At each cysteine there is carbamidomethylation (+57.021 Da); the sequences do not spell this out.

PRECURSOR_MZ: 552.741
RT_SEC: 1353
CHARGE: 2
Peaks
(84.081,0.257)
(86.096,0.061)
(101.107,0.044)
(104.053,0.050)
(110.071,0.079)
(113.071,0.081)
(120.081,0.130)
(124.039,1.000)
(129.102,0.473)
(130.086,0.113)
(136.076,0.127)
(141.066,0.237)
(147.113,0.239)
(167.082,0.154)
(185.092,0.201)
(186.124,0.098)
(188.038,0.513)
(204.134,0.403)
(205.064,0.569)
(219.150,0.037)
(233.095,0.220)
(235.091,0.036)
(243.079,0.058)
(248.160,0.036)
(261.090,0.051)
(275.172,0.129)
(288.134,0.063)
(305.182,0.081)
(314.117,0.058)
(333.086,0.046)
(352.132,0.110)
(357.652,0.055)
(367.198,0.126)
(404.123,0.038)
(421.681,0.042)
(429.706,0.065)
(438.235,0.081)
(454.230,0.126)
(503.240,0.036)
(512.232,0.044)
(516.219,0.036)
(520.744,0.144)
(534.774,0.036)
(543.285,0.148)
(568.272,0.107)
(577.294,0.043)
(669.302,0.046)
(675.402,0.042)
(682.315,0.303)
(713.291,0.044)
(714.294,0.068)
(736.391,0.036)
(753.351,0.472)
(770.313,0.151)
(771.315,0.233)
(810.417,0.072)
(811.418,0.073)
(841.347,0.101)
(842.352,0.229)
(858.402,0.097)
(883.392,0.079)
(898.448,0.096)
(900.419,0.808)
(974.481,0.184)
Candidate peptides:
1. GM[Oxidation]FANNSYGK (high)
Monoisotopic mass: 1103.4706 Da | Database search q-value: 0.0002 | Observed mass: 1103.467 Da | Specificity: one end was not made by the enzyme | Residues the ladder does not order: G1-M2
Labelled peaks: y1 147.113 | y2 204.134 | y3 367.198 | y4 454.230 | y5 568.272 | y6 682.315 | y7 753.351 | y8 900.419 | b2 205.064 | b3 352.132 | y1-H2O 129.102 | y1-NH3 130.086 | y2-H2O 186.124 | y8-NH3 883.392 | b2-CH4SO 141.066 | b3-CH4SO 288.134 | parent-CH4SO(2+) 520.744 | imm(K-NH3) 84.081 | imm(K) 101.107 | imm(M) 104.053 | imm(F) 120.081 | imm(Y) 136.076

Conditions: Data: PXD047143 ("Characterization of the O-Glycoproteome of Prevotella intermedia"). organism=Prevotella intermedia ATCC 25611 = DSM 20706. Sample details: strain: ATCC 25611. Proteolysis was carried out with trypsin. Spectra from Orbitrap Fusion Lumos.